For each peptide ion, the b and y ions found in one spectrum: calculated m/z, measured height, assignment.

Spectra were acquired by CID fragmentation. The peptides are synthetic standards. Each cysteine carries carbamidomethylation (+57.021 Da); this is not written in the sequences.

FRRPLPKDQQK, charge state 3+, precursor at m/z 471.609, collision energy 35
> (147.113,2.0%) "y1"
> (230.643,4.0%) "b3^2"
> (275.171,1.0%) "y2"
> (335.711,6.0%) "b5^2"
> (372.206,2.0%) "y6^2"
> (403.230,9.0%) "y3"
> (428.748,24.0%) "y7^2"
> (448.285,12.0%) "b7^2"
> (460.278,63.0%) "b3"
> (505.798,100.0%) "b8^2"
> (518.257,2.0%) "y4"
> (555.325,2.0%) "y9^2"
> (557.331,2.0%) "b4"
> (569.828,15.0%) "b9^2"
> (633.857,67.0%) "b10^2"
> (743.405,2.0%) "y6"

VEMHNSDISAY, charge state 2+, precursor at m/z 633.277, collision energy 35
> (182.081,11.0%) "y1"
> (229.118,3.0%) "b2"
> (253.118,22.0%) "y2"
> (340.150,27.0%) "y3"
> (407.163,1.0%) "b7^2"
> (453.234,5.0%) "y4"
> (463.705,4.0%) "b8^2"
> (497.218,3.0%) "b4"
> (507.221,14.0%) "b9^2"
> (519.221,2.0%) "y9^2"
> (542.740,88.0%) "b10^2"
> (568.261,2.0%) "y5"
> (611.261,5.0%) "b5"
> (698.293,5.0%) "b6"
> (769.336,3.0%) "y7"
> (813.320,12.0%) "b7"
> (906.395,1.0%) "y8"
> (926.404,100.0%) "b8"
> (1013.436,38.0%) "b9"
> (1037.436,6.0%) "y9"
> (1084.473,41.0%) "b10"

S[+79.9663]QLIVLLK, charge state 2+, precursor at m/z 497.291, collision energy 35
> (147.113,4.0%) "y1"
> (236.678,11.0%) "y4^2"
> (260.197,17.0%) "y2"
> (293.220,1.0%) "y5^2"
> (296.064,14.0%) "b2"
> (349.762,2.0%) "y6^2"
> (373.281,40.0%) "y3"
> (409.148,45.0%) "b3"
> (413.792,4.0%) "y7^2"
> (472.349,100.0%) "y4"
> (522.232,60.0%) "b4"
> (585.433,60.0%) "y5"
> (621.301,25.0%) "b5"
> (698.517,48.0%) "y6"
> (734.385,5.0%) "b6"
> (847.469,16.0%) "b7"

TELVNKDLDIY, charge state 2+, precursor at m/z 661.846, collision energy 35
> (231.098,13.0%) "b2"
> (295.165,11.0%) "y2"
> (344.182,13.0%) "b3"
> (410.192,3.0%) "y3"
> (443.250,10.0%) "b4"
> (457.253,6.0%) "b8^2"
> (514.767,52.0%) "b9^2"
> (546.800,5.0%) "y9^2"
> (557.293,28.0%) "b5"
> (571.309,100.0%) "b10^2"
> (685.388,5.0%) "b6"
> (766.398,3.0%) "y6"
> (800.415,5.0%) "b7"
> (880.441,16.0%) "y7"
> (913.499,15.0%) "b8"
> (979.509,9.0%) "y8"
> (1028.526,80.0%) "b9"
> (1092.594,11.0%) "y9"
> (1141.610,31.0%) "b10"

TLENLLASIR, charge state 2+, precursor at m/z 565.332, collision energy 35
> (175.119,5.0%) "y1"
> (215.139,26.0%) "b2"
> (288.203,12.0%) "y2"
> (344.182,9.0%) "b3"
> (375.235,61.0%) "y3"
> (446.272,83.0%) "y4"
> (458.225,22.0%) "b4"
> (514.809,4.0%) "y9^2"
> (559.356,66.0%) "y5"
> (571.309,16.0%) "b5"
> (672.440,16.0%) "y6"
> (684.393,30.0%) "b6"
> (755.430,18.0%) "b7"
> (786.483,40.0%) "y7"
> (842.462,5.0%) "b8"
> (915.526,100.0%) "y8"
> (955.546,4.0%) "b9"

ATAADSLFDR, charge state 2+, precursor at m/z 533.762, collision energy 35
> (173.092,16.0%) "b2"
> (175.119,4.0%) "y1"
> (244.129,9.0%) "b3"
> (290.146,14.0%) "y2"
> (315.166,21.0%) "b4"
> (412.201,6.0%) "y7^2"
> (430.193,24.0%) "b5"
> (437.214,62.0%) "y3"
> (447.719,36.0%) "y8^2"
> (498.243,15.0%) "y9^2"
> (517.225,10.0%) "b6"
> (550.298,23.0%) "y4"
> (630.309,23.0%) "b7"
> (637.330,46.0%) "y5"
> (752.357,92.0%) "y6"
> (777.378,7.0%) "b8"
> (823.394,59.0%) "y7"
> (892.405,7.0%) "b9"
> (894.432,100.0%) "y8"

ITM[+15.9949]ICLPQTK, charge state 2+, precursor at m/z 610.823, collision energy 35
> (215.139,8.3%) "b2"
> (248.160,5.6%) "y2"
> (362.174,19.4%) "b3"
> (373.697,4.2%) "y6^2"
> (376.219,6.9%) "y3"
> (430.239,2.8%) "y7^2"
> (473.272,97.2%) "y4"
> (475.258,20.8%) "b4"
> (503.757,100.0%) "y8^2"
> (554.280,54.2%) "y9^2"
> (586.356,45.8%) "y5"
> (635.289,22.2%) "b5"
> (746.387,80.6%) "y6"
> (748.373,61.1%) "b6"
> (845.426,5.6%) "b7"
> (859.471,58.3%) "y7"
> (973.485,5.6%) "b8"
> (1006.506,25.0%) "y8"
> (1074.532,15.3%) "b9"
> (1107.554,2.8%) "y9"